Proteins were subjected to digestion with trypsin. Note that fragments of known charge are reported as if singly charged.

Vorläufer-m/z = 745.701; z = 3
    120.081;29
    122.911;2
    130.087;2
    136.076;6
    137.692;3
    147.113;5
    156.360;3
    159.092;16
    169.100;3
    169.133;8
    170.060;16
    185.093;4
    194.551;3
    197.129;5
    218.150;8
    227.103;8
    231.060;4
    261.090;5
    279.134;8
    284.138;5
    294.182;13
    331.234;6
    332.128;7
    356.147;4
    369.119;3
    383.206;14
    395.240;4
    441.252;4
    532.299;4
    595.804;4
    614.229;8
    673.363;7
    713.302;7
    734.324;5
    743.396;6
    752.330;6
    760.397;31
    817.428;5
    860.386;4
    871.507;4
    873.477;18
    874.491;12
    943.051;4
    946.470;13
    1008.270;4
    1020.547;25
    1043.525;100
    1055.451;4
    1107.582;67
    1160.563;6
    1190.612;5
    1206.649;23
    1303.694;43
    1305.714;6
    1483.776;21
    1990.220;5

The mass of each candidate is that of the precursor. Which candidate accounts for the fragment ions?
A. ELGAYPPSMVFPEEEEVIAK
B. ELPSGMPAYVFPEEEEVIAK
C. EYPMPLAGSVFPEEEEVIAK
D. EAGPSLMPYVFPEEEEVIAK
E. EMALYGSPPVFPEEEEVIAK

EMALYGSPPVFPEEEEVIAK, labeled E. A count of matched b and y ions gives 8 for A, 8 for B, 8 for C, 8 for D and 11 for E.

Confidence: very high
Matched peaks:
y9 1043.53
immonium F 120.08
y13 1483.78
int PPV 294.18
y8 946.47
int PEEEE 614.23
y2 218.15
b3 332.13
int PEEEEV 713.30
b7 752.33
y3 331.23
immonium Y 136.08
b2 261.09
y7 817.43
b7-H2O 734.32
y1 147.11
int PPVF 441.25
y10(2+) 595.80
int PEE 356.15
y1-NH3 130.09